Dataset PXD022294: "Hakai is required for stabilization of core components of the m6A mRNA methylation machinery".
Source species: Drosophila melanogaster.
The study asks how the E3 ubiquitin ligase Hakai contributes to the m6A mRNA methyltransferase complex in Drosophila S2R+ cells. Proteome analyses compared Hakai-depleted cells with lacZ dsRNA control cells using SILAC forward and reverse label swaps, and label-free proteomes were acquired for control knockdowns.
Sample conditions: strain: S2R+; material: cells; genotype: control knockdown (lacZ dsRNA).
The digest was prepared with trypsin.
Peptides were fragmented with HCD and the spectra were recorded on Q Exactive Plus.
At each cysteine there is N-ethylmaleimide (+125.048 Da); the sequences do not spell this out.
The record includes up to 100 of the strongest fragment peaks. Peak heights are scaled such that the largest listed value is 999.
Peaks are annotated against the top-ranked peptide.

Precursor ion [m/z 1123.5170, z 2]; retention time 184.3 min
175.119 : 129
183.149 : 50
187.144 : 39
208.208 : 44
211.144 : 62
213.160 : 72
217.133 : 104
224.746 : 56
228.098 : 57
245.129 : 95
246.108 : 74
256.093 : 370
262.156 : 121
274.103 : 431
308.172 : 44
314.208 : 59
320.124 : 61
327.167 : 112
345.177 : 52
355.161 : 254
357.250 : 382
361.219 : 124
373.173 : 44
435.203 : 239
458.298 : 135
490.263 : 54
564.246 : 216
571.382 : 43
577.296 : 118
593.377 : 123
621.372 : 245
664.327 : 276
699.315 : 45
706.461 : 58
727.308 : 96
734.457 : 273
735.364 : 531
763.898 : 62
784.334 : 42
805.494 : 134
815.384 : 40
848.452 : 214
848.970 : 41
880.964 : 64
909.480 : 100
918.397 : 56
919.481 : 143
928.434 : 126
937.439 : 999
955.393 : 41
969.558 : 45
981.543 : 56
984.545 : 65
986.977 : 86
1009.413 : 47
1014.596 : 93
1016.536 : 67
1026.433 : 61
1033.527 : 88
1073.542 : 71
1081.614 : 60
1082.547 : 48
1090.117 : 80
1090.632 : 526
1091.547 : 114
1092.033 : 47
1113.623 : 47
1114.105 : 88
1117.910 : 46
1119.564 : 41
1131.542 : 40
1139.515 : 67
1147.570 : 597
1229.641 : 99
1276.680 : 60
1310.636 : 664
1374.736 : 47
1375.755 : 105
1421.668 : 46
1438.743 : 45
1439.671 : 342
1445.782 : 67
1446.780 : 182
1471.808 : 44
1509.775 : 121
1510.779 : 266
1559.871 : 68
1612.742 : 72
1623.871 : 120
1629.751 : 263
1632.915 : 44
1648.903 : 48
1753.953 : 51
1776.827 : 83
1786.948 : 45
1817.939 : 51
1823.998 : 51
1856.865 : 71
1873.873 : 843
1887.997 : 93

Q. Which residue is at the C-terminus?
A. That is arginine (R).

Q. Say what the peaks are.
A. [(175.12, "y(1) +R"), (361.22, "y(3) +SV"), (490.26, "y(4) +E"), (577.30, "y(5) +S"), (664.33, "y(6) +S"), (735.36, "y(7) +A"), (848.45, "y(8) +I"), (919.48, "y(9) +A"), (1033.53, "y(10) +N"), (1147.57, "y(12) +GG"), (1310.64, "y(13) +Y"), (1439.67, "y(14) +E"), (1629.75, "y(15) +W[Trp->Kynurenin]"), (815.38, "y(15)(2+)"), (1776.83, "y(16) +F"), (1873.87, "y(17) +P"), (937.44, "y(17)(2+)"), (986.98, "y(18)(2+) +V"), (274.10, "b(3) +DGT"), (373.17, "b(4) +V"), (1421.67, "y(14)-H2O"), (928.43, "y(17)-H2O(2+)"), (256.09, "b(3)-H2O"), (355.16, "b(4)-H2O"), (918.40, "b(8)-H2O"), (246.11, "a(3)"), (345.18, "a(4)"), (217.13, "int(PF-CO)"), (245.13, "int(PF)"), (320.12, "int(W[Trp->Kynurenin]E)"), (435.20, "int(PFW[Trp->Kynurenin])"), (564.25, "int(PFW[Trp->Kynurenin]E)"), (727.31, "int(PFW[Trp->Kynurenin]EY)"), (784.33, "int(PFW[Trp->Kynurenin]EYG)")]

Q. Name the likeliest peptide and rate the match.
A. DGTVPFW[Trp->Kynurenin]EYGGNAIASSESVR
Est. probability: 90%

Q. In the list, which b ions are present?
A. b3 and b4.

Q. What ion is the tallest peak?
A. Identity of m/z 937.439: y(17)(2+) - the last 17 residues (PFWEYGGNAIASSESVR), charge 2+.

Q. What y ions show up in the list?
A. y1, y3, y4, y5, y6, y7, y8, y9, y10, y12, y13, y14, y15, y16, y17 and y18.